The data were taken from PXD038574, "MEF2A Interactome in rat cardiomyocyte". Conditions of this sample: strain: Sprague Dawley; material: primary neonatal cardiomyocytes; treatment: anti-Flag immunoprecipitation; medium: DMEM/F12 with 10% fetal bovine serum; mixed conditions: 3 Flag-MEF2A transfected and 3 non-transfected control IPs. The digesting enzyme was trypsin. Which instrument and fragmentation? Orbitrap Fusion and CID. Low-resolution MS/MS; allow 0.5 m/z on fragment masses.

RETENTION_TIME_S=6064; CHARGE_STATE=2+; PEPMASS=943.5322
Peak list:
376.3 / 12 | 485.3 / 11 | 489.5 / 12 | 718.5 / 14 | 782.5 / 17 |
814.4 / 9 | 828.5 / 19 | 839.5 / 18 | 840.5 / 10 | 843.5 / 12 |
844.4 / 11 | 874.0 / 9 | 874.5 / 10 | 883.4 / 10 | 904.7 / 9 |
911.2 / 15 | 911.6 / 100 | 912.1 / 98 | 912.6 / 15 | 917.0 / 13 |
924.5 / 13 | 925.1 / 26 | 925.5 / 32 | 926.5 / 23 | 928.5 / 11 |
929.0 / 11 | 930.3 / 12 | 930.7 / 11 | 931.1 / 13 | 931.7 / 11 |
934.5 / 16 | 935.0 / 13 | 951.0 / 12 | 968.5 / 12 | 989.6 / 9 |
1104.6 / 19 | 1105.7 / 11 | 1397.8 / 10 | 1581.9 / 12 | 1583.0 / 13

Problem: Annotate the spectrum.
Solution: b(1) at 376.3, y(6)^2 at 485.3, b(2) at 489.5, b(5) at 718.5, y(4) at 782.5, parent-H2O^2 at 934.5, y(6) at 968.5, b(8) at 989.6, b(9) at 1104.6, b(9) isotope at 1105.7, y(11) at 1397.8

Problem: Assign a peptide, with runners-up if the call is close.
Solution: (itraq8)-AITGASLADIM(ox)AK(itraq8)
Confidence: secure, 99%
Could also be: -

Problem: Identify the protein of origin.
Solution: Large ribosomal subunit protein eL24 (Rpl24, P83732), residues 81 to 93 (shared; other genes: 1).

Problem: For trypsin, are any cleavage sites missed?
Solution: No site was missed.

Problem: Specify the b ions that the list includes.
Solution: b1, b2, b5, b8 and b9.